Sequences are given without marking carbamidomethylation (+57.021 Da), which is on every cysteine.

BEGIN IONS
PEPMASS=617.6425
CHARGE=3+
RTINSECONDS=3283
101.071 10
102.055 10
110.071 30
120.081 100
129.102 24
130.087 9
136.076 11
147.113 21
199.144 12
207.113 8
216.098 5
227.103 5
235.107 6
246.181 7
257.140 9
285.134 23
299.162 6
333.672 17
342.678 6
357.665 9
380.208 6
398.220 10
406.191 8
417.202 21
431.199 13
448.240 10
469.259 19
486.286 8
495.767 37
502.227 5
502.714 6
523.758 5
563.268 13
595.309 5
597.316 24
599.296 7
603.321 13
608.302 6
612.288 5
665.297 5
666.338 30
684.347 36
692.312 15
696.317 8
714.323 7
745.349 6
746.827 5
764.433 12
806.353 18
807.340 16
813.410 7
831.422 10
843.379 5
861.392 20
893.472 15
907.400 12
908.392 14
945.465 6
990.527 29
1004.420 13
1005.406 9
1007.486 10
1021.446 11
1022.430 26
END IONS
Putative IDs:
- HFKGEDFPEQNYIVK | confident, 99%
Modified residues: none; Theoretical neutral mass: 1849.8999 Da; Error: +3.1 ppm; Backbone bonds with an ion: 10 of 14; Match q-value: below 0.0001; Measured neutral mass: 1849.906 Da
Fragment annotation: {"immonium F": 120.08, "y8++": 495.77, "immonium H": 110.07, "y8": 990.53, "y1-H2O": 129.10, "b2": 285.13, "y1": 147.11, "b7": 861.39, "y7": 893.47, "b7++": 431.20, "y6": 764.43, "immonium Y": 136.08, "immonium Q": 101.07, "immonium E": 102.06, "a2": 257.14, "y1-NH3": 130.09, "b6++": 357.67, "b6-H2O": 696.32, "y2": 246.18, "b6": 714.32, "b5": 599.30, "internal PEQNYI": 745.35, "b7-H2O": 843.38, "internal PE": 227.10, "b11++": 665.30, "b12++": 746.83, "internal FPEQ": 502.23}
Probable second peptide in the scan: HFLAQSFNTNEDTAEK/3 at m/z 617.95, with b3 398.22, y4 448.24, b4 469.26, y5 563.27, b5 597.32, b6 684.35, y6 692.31, y7 806.35, b7 831.42, y8 907.40, b8 945.47, y9 1021.45

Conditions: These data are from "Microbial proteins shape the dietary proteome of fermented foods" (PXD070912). Sample conditions: material: tempeh; extract: SDS lysate, S-Trap tryptic peptides. Digestion was done with trypsin. Peptides were fragmented with HCD and the spectra were recorded on Orbitrap Exploris 480.